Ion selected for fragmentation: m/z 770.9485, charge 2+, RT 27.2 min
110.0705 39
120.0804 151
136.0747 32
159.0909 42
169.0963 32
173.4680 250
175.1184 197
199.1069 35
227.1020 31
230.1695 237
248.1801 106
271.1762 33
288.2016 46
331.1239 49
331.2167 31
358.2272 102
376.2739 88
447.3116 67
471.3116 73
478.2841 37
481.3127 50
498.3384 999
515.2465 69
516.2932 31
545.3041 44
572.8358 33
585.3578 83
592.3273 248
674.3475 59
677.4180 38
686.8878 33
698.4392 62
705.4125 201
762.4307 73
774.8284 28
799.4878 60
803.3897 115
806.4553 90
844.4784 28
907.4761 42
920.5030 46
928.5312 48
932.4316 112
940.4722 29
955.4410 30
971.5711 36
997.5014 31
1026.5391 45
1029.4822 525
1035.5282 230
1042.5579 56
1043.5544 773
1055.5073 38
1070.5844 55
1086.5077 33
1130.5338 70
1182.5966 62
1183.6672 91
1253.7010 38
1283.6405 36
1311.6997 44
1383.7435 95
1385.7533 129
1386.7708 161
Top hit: [TMT6plex]-QLNLTEDPLLR, 0.99
Theoretical neutral mass: 1539.8823 Da
Error: +0.1 ppm
Intensity explained: 45%
Bonds covered: 9 of 10
Protein match: 1,4-alpha-glucan-branching enzyme (CTHT_0006230, G0RYC8)
Position in protein: 576-586
Organism: Chaetomium thermophilum
Fragment assignments:
- y1, 175.12
- tag ion, 230.17
- y2-NH3, 271.18
- y2, 288.20
- b1, 358.23
- b2, 471.31
- y4-NH3, 481.31
- y4, 498.34
- b3, 585.36
- b4, 698.44
- p-NH3²⁺, 762.43
- b5, 799.49
- b6, 928.53
- b7-NH3, 1026.54
- b7, 1043.55
- y9, 1070.58
- y10, 1183.67
- b9, 1253.70
Probable second peptide in the scan: [TMT6plex]-TFNITNDFTPEEEEQIR (3+, m/z 771.38): b2 478.28, y4 545.30, b3 592.33, y5 674.35, b4 705.41, y6 803.39, b5 806.46, b6 920.50, y7 932.43, y8 1029.48, b7 1035.53, y9 1130.53, b8 1182.60, b9 1283.64

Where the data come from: The specimen is from Thermochaetoides thermophila. Conditions of this sample: strain: CGMCC 3.17990; material: mycelium; medium: CCM medium; time: 3 days growth; temperature: 30, 50 and 55 °C mixed in one TMT set; fraction: 1. Digestion of the proteins employed trypsin. Fragmentation: HCD; instrument: Q Exactive Plus.